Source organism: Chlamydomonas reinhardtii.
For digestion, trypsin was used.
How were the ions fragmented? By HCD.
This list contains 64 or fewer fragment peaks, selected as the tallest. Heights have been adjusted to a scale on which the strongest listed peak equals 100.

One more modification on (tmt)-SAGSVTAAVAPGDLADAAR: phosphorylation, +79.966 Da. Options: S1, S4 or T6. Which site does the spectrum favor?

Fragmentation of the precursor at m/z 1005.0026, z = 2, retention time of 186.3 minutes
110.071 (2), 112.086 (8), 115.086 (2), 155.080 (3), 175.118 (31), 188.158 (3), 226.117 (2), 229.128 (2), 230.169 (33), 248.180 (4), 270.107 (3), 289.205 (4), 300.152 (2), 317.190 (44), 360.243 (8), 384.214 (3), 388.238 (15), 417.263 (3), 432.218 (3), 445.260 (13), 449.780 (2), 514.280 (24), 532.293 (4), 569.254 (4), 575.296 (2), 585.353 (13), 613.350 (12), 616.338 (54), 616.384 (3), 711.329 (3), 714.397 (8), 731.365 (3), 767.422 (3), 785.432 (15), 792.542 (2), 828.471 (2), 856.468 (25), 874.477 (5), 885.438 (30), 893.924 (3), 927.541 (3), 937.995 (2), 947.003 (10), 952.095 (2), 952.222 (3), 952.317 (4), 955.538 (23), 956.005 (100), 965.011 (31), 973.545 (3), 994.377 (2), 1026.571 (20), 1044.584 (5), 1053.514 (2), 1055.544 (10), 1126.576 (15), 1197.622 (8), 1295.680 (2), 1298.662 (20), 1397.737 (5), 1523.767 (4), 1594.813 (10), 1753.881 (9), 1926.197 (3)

Ion(s) b5 at 711.329, y14 at 1298.662 and y15 at 1397.737: match for S4, no match for T6. Localization to S4 is in line with b2 at 388.238 and b3 at 445.260; localization to S1 is not. Modified at S4: (tmt)-SAGS(ph)VTAAVAPGDLADAAR.

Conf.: 99%
Fragment ions: 112.086 = immonium R-NH3, 155.080 = PG internal, 175.118 = y1, 226.117 = APG internal, 229.128 = y2-NH3, 230.169 = intact tag, 270.107 = PGD internal, 289.205 = a1, 300.152 = DLA internal, 317.190 = y3, 360.243 = a2, 388.238 = b2, 417.263 = a3, 432.218 = y4, 445.260 = b3, 514.280 = b4-H3PO4, 569.254 = PGDLAD internal, 613.350 = b5-H3PO4, 616.338 = y6, 711.329 = b5, 714.397 = b6-H3PO4, 731.365 = y7, 785.432 = b7-H3PO4, 856.468 = b8-H3PO4, 885.438 = y9, 955.538 = b9-H3PO4, 956.005 = prec-H3PO4^2+, 1026.571 = b10-H3PO4, 1053.514 = b9, 1055.544 = y11, 1126.576 = y12, 1197.622 = y13, 1295.680 = b13-H3PO4, 1298.662 = y14, 1397.737 = y15, 1523.767 = y17-H3PO4, 1594.813 = b16-H3PO4